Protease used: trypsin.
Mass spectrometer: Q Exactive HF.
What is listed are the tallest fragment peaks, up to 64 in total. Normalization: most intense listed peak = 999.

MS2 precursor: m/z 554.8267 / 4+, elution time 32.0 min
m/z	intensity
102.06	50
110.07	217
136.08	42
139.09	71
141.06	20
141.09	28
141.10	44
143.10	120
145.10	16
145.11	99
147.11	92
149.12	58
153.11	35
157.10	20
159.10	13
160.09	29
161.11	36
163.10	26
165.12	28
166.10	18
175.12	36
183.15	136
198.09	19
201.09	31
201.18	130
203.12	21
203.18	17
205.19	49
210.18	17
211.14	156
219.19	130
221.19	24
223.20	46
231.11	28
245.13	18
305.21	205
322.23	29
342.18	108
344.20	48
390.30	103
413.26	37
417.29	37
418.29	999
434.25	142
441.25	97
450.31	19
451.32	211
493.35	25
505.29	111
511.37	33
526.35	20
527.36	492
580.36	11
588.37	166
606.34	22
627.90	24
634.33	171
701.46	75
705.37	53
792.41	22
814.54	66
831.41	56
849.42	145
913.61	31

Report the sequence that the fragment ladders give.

The precursor m/z of 554.8267 at charge 4+ translates to a neutral mass of 2215.278 Da.

In the y series, reading runs from the C-terminus and begins at water plus a proton (19.018):
y1 451.32: +432.30 = K(+304.21)
y2 588.37: +137.05 = H
y3 701.46: +113.09 = L/I
y4 814.54: +113.08 = L/I
y5 913.61: +99.07 = V
Step from the last y ion to MH+: 1302.67 = an open gap

b series, reading in from the N-terminus, initial value a proton (1.007):
b1 434.25: +433.24 = E with the terminal +304.21
b2 505.29: +71.04 = A
b3 634.33: +129.04 = E
b4 705.37: +71.04 = A
b5 792.41: +87.04 = S
b6 849.42: +57.01 = G

Across the two ladders, b 849.42 to the complement of y 913.61: 454.26 = an open gap

These singly charged ions give only part of the sequence: (+304.21)-EAEASG(454.26 Da)VLLHK(+304.21). L stands for leucine or isoleucine, which have the same mass.

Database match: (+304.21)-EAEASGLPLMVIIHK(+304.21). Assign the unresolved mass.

454.26 = LPLM (calculated 454.261)
Its calculated mass is 2215.286 Da, and the precursor gives 2215.278.

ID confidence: 99%
Ions assigned: [(102.06, "imm. E"), (110.07, "imm. H"), (305.21, "y5^3+"), (342.18, "internal PLM"), (344.20, "internal LMV"), (434.25, "b1"), (441.25, "internal PLMV"), (451.32, "y1"), (505.29, "b2"), (588.37, "y2"), (606.34, "a3"), (627.90, "y8^2+"), (634.33, "b3"), (701.46, "y3"), (705.37, "b4"), (792.41, "b5"), (814.54, "y4"), (831.41, "b6-H2O"), (849.42, "b6"), (913.61, "y5")]